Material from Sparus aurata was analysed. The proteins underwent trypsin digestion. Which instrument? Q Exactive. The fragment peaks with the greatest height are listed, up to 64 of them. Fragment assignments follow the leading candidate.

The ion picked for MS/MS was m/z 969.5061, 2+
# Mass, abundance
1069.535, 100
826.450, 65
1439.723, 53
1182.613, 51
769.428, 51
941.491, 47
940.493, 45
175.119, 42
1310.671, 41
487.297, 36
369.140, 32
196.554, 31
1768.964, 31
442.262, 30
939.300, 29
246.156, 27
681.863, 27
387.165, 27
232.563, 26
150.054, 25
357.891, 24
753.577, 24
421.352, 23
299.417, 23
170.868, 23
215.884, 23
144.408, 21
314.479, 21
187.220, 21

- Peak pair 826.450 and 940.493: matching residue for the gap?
  Gap of 114.043 observed, consistent with residue mass 114.043 for asparagine (N).

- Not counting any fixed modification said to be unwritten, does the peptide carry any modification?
  No modification to report.

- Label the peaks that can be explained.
  - 1069.54: y10
- 826.45: y8
- 1439.72: y13
- 1182.61: y11
- 769.43: y7
- 941.49: y9 M+1
- 940.49: y9
- 175.12: y1
- 1310.67: y12
- 487.30: y4
- 246.16: y2

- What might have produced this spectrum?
  IGSLQEQLENGPNAQLAR
Match probability: 0.99

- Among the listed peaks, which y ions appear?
  y1, y2, y4, y7, y8, y9, y10, y11, y12 and y13.

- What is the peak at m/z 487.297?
  At m/z 487.297 the ion is y4, which denotes the last 4 residues (QLAR), charge 1+.